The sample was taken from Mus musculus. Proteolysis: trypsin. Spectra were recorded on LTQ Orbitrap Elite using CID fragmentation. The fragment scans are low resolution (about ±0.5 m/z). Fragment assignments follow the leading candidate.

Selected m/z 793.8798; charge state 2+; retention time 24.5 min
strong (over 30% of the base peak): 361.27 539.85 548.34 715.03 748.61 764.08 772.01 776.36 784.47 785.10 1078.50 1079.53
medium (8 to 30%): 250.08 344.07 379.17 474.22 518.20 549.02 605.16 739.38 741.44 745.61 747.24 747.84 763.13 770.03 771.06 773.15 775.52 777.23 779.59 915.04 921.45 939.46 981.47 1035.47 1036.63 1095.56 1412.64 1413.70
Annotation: 250.08 is a2 | 344.07 is y3-NH3 | 361.27 is y3 | 379.17 is b3 | 474.22 is b4-H2O | 548.34 is y9²⁺ | 747.24 is y6-NH3 | 785.10 is precursor-H2O²⁺ | 981.47 is y8-NH3 | 1078.50 is y9-NH3 | 1079.53 is y9-NH3 iso1 | 1095.56 is y9 | 1412.64 is b12 | 1413.70 is b12 iso1
Call: [+57.0215]-GYTLPPHC[+57.0215]SRGER [unlikely]
Neutral mass: 1585.745 Da